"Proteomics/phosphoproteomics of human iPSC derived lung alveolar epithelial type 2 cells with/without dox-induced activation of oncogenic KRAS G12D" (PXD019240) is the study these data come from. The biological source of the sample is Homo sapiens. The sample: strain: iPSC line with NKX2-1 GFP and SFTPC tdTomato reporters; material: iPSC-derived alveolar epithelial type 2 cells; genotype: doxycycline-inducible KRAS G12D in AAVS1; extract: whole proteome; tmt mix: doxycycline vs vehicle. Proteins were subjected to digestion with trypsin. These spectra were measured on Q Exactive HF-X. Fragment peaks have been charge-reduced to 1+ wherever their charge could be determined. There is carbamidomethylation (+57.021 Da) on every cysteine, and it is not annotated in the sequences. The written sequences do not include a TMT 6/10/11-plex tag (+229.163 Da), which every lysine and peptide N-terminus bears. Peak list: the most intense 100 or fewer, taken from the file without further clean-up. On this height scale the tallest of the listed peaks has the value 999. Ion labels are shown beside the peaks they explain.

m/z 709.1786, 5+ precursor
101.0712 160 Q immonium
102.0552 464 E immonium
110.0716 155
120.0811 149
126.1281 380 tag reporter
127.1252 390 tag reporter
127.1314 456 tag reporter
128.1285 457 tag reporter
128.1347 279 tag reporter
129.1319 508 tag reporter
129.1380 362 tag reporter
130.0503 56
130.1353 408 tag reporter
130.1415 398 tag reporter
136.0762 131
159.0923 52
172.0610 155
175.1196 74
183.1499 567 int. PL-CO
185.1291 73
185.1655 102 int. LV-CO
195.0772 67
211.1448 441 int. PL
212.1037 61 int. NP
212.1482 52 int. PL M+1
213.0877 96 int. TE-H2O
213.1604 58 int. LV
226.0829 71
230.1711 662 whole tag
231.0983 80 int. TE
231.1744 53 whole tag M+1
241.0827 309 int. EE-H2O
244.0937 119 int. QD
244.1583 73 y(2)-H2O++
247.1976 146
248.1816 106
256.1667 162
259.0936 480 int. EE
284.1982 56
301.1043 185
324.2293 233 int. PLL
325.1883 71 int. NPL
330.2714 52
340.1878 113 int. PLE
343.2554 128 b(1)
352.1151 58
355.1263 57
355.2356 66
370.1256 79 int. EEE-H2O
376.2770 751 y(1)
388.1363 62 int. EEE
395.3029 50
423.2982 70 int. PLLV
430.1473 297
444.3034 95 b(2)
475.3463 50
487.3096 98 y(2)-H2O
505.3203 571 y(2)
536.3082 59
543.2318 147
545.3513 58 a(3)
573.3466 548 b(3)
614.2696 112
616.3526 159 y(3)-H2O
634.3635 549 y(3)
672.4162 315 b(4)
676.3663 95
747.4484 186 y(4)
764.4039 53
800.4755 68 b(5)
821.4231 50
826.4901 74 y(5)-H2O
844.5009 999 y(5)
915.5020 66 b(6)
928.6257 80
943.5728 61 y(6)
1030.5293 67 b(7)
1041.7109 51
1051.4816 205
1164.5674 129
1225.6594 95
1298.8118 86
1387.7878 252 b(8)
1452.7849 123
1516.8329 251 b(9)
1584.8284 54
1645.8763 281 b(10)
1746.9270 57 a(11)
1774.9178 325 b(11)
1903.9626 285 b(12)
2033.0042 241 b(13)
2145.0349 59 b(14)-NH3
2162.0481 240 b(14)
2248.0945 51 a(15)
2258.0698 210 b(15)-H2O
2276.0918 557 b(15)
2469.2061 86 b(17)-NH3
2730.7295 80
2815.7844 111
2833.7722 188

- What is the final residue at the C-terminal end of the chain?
  It is lysine (K).

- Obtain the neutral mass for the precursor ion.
  That works out to 3540.857 Da: (m/z − 1.00728) × 5.

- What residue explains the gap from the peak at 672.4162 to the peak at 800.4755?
  The separation is 128.0593, consistent with glutamine (Q) at residue mass 128.0586.

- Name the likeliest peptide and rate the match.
  LTEVQDDKEEEEEENPLLVPLEEK (prob. 99%)

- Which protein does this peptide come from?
  pre-rRNA 2'-O-ribose RNA methyltransferase FTSJ3 (FTSJ3, Q8IY81), residues 495 to 518.

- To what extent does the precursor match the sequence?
  The calculated m/z equals 709.1781; accordingly, the error equals +0.7 ppm.